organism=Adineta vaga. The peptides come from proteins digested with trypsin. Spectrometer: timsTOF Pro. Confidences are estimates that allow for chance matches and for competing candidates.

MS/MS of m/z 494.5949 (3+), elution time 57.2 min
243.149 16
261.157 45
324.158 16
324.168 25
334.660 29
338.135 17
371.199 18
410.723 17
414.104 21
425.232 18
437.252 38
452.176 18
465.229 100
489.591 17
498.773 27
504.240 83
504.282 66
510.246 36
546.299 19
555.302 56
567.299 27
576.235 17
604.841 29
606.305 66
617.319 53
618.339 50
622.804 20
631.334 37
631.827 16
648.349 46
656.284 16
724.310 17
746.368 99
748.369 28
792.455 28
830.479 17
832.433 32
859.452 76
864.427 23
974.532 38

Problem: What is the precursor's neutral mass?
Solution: Mass (neutral) 1480.763 Da, computed as (m/z − 1.00728) × 3.

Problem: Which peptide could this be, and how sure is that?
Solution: WSVHLIELDQNK
Confidence in the match: 99%

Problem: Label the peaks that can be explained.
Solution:
m/z 261.157: y2
m/z 504.240: y4
m/z 617.319: y5
m/z 746.368: y6
m/z 859.452: y7
m/z 555.302: y9^2
m/z 604.841: y10^2
m/z 648.349: y11^2
m/z 510.246: b4
m/z 546.299: y9-H2O^2
m/z 324.168: internal SVH
m/z 437.252: internal SVHL

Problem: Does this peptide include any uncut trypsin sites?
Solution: None.

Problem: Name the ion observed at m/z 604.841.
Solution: m/z 604.841 is y10^2: the last 10 residues (VHLIELDQNK), charge 2+.

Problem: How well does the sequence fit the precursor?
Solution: m/z calculated: 494.5964. Resulting error: -3.1 ppm.